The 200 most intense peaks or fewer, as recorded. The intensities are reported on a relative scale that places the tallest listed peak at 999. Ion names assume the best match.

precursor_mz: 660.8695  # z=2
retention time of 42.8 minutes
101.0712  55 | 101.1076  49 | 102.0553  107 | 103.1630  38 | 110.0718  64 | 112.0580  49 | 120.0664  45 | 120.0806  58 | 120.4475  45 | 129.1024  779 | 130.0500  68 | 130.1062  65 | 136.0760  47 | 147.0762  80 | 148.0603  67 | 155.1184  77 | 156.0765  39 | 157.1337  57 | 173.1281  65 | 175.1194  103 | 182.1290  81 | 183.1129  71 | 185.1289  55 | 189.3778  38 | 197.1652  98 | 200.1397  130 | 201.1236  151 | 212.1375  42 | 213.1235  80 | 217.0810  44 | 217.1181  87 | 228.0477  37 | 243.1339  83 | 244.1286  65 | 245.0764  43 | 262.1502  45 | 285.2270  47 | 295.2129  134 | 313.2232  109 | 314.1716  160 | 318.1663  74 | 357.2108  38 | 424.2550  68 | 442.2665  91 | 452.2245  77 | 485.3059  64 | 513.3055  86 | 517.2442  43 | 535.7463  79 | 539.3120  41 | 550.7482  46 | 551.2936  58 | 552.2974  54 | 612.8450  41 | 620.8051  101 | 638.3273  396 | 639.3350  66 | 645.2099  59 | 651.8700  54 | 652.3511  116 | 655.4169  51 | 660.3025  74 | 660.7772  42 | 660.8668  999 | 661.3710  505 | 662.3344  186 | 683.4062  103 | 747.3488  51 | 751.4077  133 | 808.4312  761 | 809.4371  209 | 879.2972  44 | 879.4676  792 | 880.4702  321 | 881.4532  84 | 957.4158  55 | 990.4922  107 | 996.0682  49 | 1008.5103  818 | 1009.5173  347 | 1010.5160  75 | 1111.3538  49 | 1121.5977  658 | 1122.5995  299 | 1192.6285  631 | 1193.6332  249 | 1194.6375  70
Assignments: 175.1194 (y_1); 452.2245 (y_3); 551.2936 (y_4); 638.3273 (y_5); 751.4077 (y_6); 808.4312 (y_7); 879.4676 (y_8); 1008.5103 (y_9); 1121.5977 (y_10); 1192.6285 (y_11); 200.1397 (b_2); 313.2232 (b_3); 442.2665 (b_4); 513.3055 (b_5); 683.4062 (b_7); 990.4922 (y_9-H2O); 182.1290 (b_2-H2O); 183.1129 (b_2-NH3); 295.2129 (b_3-H2O); 424.2550 (b_4-H2O); 101.1076 (a_1); 285.2270 (a_3); 485.3059 (a_5); 655.4169 (a_7); 652.3511 (precursor-NH3++); 660.8668 (precursor++); 157.1337 (internal-AI-CO); 173.1281 (internal-IS-CO); 185.1289 (internal-AI); 201.1236 (internal-IS); 243.1339 (internal-IE); 314.1716 (internal-AIE); 357.2108 (internal-GISV); 102.0553 (imm E); 136.0760 (imm Y); 639.3350 (y_5 13C); 661.3710 (precursor++ 13C); 809.4371 (y_7 13C); 880.4702 (y_8 13C); 1009.5173 (y_9 13C); 1010.5160 (y_9 13C2); 1122.5995 (y_10 13C); 1193.6332 (y_11 13C); 1194.6375 (y_11 13C2)
Call: KAIEAGISVYNR [high, 99%]
Calculated monoisotopic mass: 1319.7197 Da
Precursor mass error: +3.6 ppm
Matched intensity: 74%
Backbone bonds with an ion: 10 of 11
Taxon: Blautia producta

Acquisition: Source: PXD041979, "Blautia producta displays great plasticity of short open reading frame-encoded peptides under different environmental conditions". The specimen is from Blautia producta ATCC 27340 = DSM 2950. Conditions of this sample: strain: DSM 2950; genome: CP039126; material: cells; time: exponential phase; medium: YCFA; extract: low-molecular-weight fraction, basic depletion (ACN/TEAB). Cleavage enzyme: trypsin. Fragmentation was carried out by HCD.